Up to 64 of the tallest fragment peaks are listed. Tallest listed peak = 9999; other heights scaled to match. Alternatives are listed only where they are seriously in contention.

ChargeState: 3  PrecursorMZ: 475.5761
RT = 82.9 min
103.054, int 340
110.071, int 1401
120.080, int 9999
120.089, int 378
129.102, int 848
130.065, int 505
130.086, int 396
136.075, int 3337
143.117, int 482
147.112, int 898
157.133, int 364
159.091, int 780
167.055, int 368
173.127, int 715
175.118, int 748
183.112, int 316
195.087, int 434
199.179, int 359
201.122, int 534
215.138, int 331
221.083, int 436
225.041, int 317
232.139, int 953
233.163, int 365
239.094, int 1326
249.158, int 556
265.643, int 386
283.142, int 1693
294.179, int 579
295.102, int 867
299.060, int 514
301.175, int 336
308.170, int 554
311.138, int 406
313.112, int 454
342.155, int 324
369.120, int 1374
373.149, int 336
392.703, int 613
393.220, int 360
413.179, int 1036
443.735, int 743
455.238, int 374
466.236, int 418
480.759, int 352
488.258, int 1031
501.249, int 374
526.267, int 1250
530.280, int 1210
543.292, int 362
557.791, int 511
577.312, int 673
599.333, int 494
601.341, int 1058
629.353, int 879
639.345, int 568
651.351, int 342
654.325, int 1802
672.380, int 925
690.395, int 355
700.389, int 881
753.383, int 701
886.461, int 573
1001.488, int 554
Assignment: FYLDWAVHAFR
Probability correct: 0.99
Other candidates: none in contention
Formula: C71H93N17O15
Precursor error: +1.9 ppm
Intensity explained: 49%
Neutral mass: 1423.706 Da
Order taken from the database: F1-Y2, A9-F10
Peak assignments:
103.054, int 340 (none)
110.071, int 1401 (immonium H)
120.080, int 9999 (immonium F)
120.089, int 378 (none)
129.102, int 848 (none)
130.065, int 505 (none)
130.086, int 396 (none)
136.075, int 3337 (immonium Y)
143.117, int 482 (none)
147.112, int 898 (none)
157.133, int 364 (none)
159.091, int 780 (immonium W)
167.055, int 368 (none)
173.127, int 715 (none)
175.118, int 748 (y1)
183.112, int 316 (none)
195.087, int 434 (none)
199.179, int 359 (none)
201.122, int 534 (none)
215.138, int 331 (none)
221.083, int 436 (none)
225.041, int 317 (none)
232.139, int 953 (none)
233.163, int 365 (none)
239.094, int 1326 (none)
249.158, int 556 (none)
265.643, int 386 (y4++)
283.142, int 1693 (a2)
294.179, int 579 (none)
295.102, int 867 (none)
299.060, int 514 (none)
301.175, int 336 (none)
308.170, int 554 (internal AVH)
311.138, int 406 (b2)
313.112, int 454 (none)
342.155, int 324 (none)
369.120, int 1374 (none)
373.149, int 336 (internal DWA)
392.703, int 613 (none)
393.220, int 360 (y3)
413.179, int 1036 (none)
443.735, int 743 (y7++)
455.238, int 374 (internal VHAF)
466.236, int 418 (none)
480.759, int 352 (none)
488.258, int 1031 (none)
501.249, int 374 (y8++)
526.267, int 1250 (none)
530.280, int 1210 (y4)
543.292, int 362 (none)
557.791, int 511 (y9++)
577.312, int 673 (none)
599.333, int 494 (none)
601.341, int 1058 (none)
629.353, int 879 (y5)
639.345, int 568 (none)
651.351, int 342 (none)
654.325, int 1802 (none)
672.380, int 925 (none)
690.395, int 355 (none)
700.389, int 881 (y6)
753.383, int 701 (none)
886.461, int 573 (y7)
1001.488, int 554 (y8)

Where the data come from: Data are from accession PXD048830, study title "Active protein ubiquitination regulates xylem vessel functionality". Taxon: Arabidopsis thaliana. Sample details: material: seedling; treatment: dexamethasone (DEX); dose: 10 uM; time: 6 h; medium: Murashige and Skoog medium; extract: ubiquitin remnant (K-ε-GG) peptide immunoprecipitation. Protease used: trypsin. Instrument = Q Exactive Plus; fragmentation = HCD.